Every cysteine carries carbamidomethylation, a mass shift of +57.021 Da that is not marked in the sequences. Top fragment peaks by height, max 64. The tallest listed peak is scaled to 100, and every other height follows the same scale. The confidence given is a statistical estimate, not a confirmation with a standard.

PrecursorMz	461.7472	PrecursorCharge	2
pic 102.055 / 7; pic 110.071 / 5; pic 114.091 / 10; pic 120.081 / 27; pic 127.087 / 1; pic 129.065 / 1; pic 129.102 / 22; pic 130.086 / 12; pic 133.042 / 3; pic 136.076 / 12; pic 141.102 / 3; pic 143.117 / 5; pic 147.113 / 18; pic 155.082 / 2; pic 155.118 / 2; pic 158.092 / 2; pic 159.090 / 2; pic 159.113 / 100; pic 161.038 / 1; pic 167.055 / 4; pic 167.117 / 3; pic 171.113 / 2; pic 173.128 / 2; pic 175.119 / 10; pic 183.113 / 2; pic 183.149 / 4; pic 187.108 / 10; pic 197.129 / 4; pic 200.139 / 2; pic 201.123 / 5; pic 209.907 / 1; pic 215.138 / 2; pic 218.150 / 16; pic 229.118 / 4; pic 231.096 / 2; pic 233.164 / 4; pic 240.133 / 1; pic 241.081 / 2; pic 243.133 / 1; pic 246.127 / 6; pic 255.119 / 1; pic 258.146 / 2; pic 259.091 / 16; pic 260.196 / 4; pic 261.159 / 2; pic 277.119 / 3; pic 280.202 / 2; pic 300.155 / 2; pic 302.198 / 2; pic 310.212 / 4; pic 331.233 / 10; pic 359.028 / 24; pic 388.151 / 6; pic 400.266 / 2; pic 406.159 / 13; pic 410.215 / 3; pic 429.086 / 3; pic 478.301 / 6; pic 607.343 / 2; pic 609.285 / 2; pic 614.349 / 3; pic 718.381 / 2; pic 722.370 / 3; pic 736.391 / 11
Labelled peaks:
a2: 159.11
immonium F: 120.08
y1-H2O: 129.10
y1: 147.11
y2: 218.15
int. EE: 259.09
int. EEF: 406.16
y1-NH3: 130.09
y6: 736.39
b2: 187.11
y3: 331.23
immonium E: 102.06
y4: 478.30
int. EEF-H2O: 388.15
y2-NH3: 201.12
int. FL-CO: 233.16
int. VE: 229.12
int. EF: 277.12
y6-H2O: 718.38
y5: 607.34
int. EE-H2O: 241.08
int. FL: 261.16
y2-H2O: 200.14
int. EE-CO: 231.10
Leading candidate: SVEEFLAK (prob. 99%)
Bond coverage: 6 of 7

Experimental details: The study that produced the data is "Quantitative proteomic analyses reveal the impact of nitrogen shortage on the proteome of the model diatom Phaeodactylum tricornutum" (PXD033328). Taxonomy: Phaeodactylum tricornutum. The sample: strain: Pt1 CCMP2561; material: cells; time: 7 days. The sample was digested using trypsin. MS2 spectra: HCD, acquired on Q Exactive HF.